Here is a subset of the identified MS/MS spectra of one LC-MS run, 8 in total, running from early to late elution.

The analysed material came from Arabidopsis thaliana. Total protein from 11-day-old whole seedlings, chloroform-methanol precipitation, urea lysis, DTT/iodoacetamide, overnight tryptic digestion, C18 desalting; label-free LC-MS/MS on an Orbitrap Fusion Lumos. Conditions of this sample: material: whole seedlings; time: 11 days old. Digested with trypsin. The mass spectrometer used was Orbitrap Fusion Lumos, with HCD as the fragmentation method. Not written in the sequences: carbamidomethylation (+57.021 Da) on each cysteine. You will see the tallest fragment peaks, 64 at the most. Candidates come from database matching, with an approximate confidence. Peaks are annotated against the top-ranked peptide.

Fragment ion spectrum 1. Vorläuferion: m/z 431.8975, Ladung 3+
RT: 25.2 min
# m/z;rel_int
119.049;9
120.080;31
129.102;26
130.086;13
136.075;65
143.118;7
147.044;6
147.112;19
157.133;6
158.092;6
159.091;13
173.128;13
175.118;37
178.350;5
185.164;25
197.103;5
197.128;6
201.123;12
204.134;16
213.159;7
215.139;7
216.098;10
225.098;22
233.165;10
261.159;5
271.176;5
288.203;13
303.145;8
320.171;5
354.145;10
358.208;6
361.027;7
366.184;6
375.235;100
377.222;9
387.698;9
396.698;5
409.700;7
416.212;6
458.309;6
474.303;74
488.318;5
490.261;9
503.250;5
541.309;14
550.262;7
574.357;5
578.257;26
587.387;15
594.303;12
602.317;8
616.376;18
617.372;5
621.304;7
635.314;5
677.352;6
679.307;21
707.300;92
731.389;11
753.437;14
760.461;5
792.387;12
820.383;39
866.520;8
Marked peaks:
- 175.118: y1 +R
- 288.203: y2 +L
- 375.235: y3 +S
- 474.303: y4 +V
- 587.387: y5 +L
- 320.171: b2 +YR
- 578.257: b4 +EE
- 707.300: b5 +E
- 820.383: b6 +L
- 158.092: y1-NH3
- 271.176: y2-NH3
- 358.208: y3-NH3
- 303.145: b2-NH3
- 550.262: a4
- 679.307: a5
- 792.387: a6
- 173.128: int(SL-CO)
- 201.123: int(SL)
- 136.075: Imm-Y
Best candidate: YREEELVSLR - 0.99
Formula: C56H92N16O19
Intensity explained: 55%
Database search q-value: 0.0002
Probably mixed in: LVSQLHQSLLR, charge 3, m/z 431.93; its peaks: b2 213.159, y4 488.318, y5 616.376, y6 753.437, y7 866.520

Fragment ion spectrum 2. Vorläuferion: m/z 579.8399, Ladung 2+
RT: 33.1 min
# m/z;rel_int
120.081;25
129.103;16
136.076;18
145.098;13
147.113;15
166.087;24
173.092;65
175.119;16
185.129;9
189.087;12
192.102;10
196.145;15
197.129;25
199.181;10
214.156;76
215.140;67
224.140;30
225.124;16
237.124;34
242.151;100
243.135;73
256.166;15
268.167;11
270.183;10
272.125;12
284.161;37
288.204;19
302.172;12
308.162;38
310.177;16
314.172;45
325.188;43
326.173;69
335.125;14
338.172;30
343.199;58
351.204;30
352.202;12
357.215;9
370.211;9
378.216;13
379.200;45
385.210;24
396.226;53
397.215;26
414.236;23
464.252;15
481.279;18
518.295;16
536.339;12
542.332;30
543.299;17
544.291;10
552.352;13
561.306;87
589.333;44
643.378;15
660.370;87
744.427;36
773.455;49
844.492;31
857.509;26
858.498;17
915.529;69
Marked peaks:
- 147.113: y1 +K
- 542.332: y5
- 643.378: y6 +T
- 744.427: y7 +T
- 857.509: y8 +L
- 189.087: b2 +ST
- 302.172: b3 +L
- 129.103: y1-H2O
- 284.161: b3-H2O
Best candidate: STLLTTPINAK - 0.85
Formula: C51H91N13O17
Intensity explained: 10%
Probably mixed in: LEAALAATEIR, charge 2, m/z 579.33; its peaks: y1 175.119, b2 243.135, y2 288.204, b3 314.172, b4 385.210, y4 518.295, y5 589.333, y6 660.370, y7 773.455, y8 844.492, y9 915.529

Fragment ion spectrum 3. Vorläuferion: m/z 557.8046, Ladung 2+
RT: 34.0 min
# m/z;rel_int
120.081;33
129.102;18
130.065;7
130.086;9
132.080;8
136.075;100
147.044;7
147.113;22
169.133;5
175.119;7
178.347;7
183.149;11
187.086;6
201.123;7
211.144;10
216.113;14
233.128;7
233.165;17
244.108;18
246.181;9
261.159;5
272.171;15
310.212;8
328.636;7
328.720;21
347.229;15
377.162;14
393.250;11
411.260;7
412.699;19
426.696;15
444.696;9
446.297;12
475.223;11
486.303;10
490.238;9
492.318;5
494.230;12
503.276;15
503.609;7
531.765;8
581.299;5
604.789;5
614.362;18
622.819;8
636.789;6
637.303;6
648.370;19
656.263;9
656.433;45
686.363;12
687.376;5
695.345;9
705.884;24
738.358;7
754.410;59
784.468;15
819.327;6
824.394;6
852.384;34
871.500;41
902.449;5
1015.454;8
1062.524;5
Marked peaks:
- 175.119: y1 +R
- 272.171: y2 +P
- 486.303: y4 +TI
- 614.362: y5 +Q
- 784.468: y7 +GI
- 871.500: y8 +S
- 244.108: b2 +GW
- 216.113: a2
Best candidate: GWSGIQTIPR - 0.99
Formula: C50H79N15O14
Intensity explained: 15%
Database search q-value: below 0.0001
Probably mixed in: YPDDRDGPVPIVTVK, charge 3, m/z 557.63; its peaks: y1 147.113, y2 246.181, y3 347.229, y4 446.297, y6 656.433, b7 819.327, b9 1015.454

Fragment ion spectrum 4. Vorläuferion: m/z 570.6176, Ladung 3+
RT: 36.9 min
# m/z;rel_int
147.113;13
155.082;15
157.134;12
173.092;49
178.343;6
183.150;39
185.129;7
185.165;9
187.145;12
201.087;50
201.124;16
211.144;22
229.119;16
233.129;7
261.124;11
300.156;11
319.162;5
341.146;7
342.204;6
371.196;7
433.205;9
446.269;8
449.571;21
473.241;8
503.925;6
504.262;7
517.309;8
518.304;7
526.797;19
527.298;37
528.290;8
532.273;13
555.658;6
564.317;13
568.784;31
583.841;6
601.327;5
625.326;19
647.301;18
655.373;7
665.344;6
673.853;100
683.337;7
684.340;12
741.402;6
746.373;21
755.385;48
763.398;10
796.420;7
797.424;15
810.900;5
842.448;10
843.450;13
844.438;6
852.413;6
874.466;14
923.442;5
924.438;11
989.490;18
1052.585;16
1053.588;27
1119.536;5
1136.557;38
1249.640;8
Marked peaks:
- 147.113: y1 +K
- 319.162: y3 +GD
- 433.205: y4 +N
- 532.273: y5 +V
- 647.301: y6 +D
- 746.373: y7 +V
- 874.466: y8 +K
- 989.490: y9 +D
- 1136.557: y10 +F
- 568.784: y10^2
- 1249.640: y11 +I
- 625.326: y11^2
- 673.853: y12^2 +P
- 449.571: y12^3
- 755.385: y13^2 +Y
- 503.925: y13^3
- 201.087: b2 +AE
- 1119.536: y10-NH3
- 665.344: y12-NH3^2
- 810.900: y14-H2O^2
- 173.092: a2
- 183.150: int(PI-CO)
- 211.144: int(PI)
- 233.129: int(YP-CO)
- 261.124: int(YP)
- 473.241: int(PIFD)
- 504.262: y13^3+i
Best candidate: AEYPIFDKVDVNGDK - 0.99
Formula: C77H116N18O26
Intensity explained: 60%
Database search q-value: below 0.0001

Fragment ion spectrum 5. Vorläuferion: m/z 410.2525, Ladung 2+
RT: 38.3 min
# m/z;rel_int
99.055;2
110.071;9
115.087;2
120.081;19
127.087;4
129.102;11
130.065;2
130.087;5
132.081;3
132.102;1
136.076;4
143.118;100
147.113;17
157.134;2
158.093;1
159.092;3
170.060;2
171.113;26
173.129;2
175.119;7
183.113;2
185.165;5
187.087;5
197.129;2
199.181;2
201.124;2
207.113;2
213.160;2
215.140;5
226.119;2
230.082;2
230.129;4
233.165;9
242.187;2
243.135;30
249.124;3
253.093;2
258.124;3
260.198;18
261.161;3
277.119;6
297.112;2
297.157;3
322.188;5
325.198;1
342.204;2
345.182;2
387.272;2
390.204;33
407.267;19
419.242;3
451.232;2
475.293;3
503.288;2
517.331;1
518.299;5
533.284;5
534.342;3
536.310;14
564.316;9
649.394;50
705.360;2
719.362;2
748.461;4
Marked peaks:
- 147.113: y1 +K
- 260.198: y2 +I
- 407.267: y3 +F
- 536.310: y4 +E
- 649.394: y5 +L
- 325.198: y5^2
- 748.461: y6 +V
- 171.113: b2 +AV
- 129.102: y1-H2O
- 130.087: y1-NH3
- 242.187: y2-H2O
- 518.299: y4-H2O
- 143.118: a2
- 185.165: int(VL-CO)
- 213.160: int(VL)
- 215.140: int(LE-CO)
- 233.165: int(FI-CO)
- 243.135: int(LE)
- 249.124: int(EF-CO)
- 261.161: int(FI)
- 277.119: int(EF)
- 342.204: int(VLE)
- 390.204: int(LEF)
- 503.288: int(LEFI)
- 120.081: Imm-F
Best candidate: AVLEFIK - 0.99
Formula: C40H66N8O10
Intensity explained: 78%
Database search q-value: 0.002

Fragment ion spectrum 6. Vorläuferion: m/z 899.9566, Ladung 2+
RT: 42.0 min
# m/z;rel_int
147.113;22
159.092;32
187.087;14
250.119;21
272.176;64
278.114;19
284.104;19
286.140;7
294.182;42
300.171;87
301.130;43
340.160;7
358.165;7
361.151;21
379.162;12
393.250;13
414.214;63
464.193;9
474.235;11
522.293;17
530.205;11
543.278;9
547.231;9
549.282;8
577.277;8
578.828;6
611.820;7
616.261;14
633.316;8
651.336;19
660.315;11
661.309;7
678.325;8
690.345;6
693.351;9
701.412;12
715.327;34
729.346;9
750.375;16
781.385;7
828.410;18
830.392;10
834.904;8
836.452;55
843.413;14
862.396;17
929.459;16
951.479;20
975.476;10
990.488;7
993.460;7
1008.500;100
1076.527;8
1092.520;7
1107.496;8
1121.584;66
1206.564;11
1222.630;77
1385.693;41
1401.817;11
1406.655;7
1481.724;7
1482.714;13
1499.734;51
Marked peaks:
- 147.113: y1 +K
- 294.182: y2 +F
- 393.250: y3 +V
- 522.293: y4 +E
- 651.336: y5 +E
- 836.452: y7 +GK
- 951.479: y8 +D
- 1008.500: y9 +G
- 1121.584: y10 +L
- 1222.630: y11 +T
- 611.820: y11^2
- 1385.693: y12 +Y
- 693.351: y12^2
- 1499.734: y13 +N
- 750.375: y13^2
- 843.413: y14^2 +W
- 300.171: b2 +IW
- 414.214: b3 +N
- 577.277: b4 +Y
- 678.325: b5 +T
- 1406.655: b12
- 990.488: y9-H2O
- 1481.724: y13-H2O
- 1482.714: y13-NH3
- 834.904: y14-NH3^2
- 660.315: b5-H2O
- 272.176: a2
- 549.282: a4
- 250.119: int(NY-CO)
- 278.114: int(NY)
- 286.140: int(LGD)
- 301.130: int(WN)
- 361.151: int(NYT-H2O)
- 379.162: int(NYT)
- 464.193: int(WNY)
- 159.092: Imm-W
Best candidate: IWNYTLGDGKEEVFK - 0.99
Formula: C84H123N19O25
Intensity explained: 77%
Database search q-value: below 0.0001

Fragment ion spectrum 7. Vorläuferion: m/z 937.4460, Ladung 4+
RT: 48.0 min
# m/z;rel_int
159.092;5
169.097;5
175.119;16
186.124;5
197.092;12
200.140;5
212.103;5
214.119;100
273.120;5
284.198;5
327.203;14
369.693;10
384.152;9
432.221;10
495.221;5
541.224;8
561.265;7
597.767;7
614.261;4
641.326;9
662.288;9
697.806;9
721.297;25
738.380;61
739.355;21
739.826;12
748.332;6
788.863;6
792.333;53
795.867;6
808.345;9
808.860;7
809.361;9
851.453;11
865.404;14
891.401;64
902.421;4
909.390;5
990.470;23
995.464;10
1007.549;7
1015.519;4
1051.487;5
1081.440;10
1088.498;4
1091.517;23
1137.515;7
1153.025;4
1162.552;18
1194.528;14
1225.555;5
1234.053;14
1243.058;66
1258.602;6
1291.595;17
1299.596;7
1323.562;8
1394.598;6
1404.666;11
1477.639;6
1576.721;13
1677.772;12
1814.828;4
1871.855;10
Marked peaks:
- 641.326: y6
- 738.380: y7 +P
- 369.693: y7^2
- 851.453: y8 +I
- 1007.549: y10 +GV
- 169.097: b2 +AP
- 808.860: b15^2
- 865.404: b16^2 +L
- 995.464: b18^2 +PY
- 1088.498: b19^2 +W
- 1153.025: b20^2 +E
- 159.092: Imm-W
- 809.361: b15^2+i
Best candidate: APGETCHIVIDHDGNLPYWEGQSYGVIPPGENPK - 0.90
Formula: C167H244N44O53S
Intensity explained: 18%
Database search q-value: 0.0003
Probably mixed in: VNLPNGDMVGHTGDIEATVVACEAADR, charge 3, m/z 937.77; its peaks: y1 175.119, b2 214.119, b3 327.203, y4 432.221, y5 561.265, y6 721.297, y7 792.333, y8 891.401, y9 990.470, y10 1091.517, y11 1162.552, y12 1291.595, y15 1576.721, y16 1677.772, y17 1814.828, y18 1871.855

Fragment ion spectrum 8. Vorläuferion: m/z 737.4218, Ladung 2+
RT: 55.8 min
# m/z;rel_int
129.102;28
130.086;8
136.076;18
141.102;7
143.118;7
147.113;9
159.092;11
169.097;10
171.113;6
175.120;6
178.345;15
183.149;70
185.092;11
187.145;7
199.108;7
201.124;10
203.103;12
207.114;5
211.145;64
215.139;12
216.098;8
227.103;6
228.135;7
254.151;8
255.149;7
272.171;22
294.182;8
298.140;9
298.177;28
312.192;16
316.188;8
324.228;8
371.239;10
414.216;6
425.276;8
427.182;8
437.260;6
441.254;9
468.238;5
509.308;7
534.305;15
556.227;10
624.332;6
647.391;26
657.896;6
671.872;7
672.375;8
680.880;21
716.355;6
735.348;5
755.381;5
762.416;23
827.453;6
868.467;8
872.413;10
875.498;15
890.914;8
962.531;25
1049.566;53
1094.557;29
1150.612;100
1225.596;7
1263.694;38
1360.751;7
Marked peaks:
- 175.120: y1 +R
- 272.171: y2 +P
- 371.239: y3 +V
- 534.305: y4 +Y
- 647.391: y5 +I
- 762.416: y6 +D
- 875.498: y7 +L
- 962.531: y8 +S
- 1049.566: y9 +S
- 1150.612: y10 +T
- 1263.694: y11 +I
- 1360.751: y12 +P
- 680.880: y12^2
- 211.145: b2 +LP
- 324.228: b3 +I
- 425.276: b4 +T
- 827.453: b8
- 255.149: y2-NH3
- 671.872: y12-H2O^2
- 183.149: a2
- 187.145: int(IT-CO)
- 201.124: int(SL)
- 215.139: int(IT)
- 294.182: int(PIT-H2O)
- 312.192: int(PIT)
- 136.076: Imm-Y
- 672.375: y12-H2O^2+i
Best candidate: LPITSSLDIYVPR - 0.99
Formula: C68H112N16O20
Intensity explained: 63%
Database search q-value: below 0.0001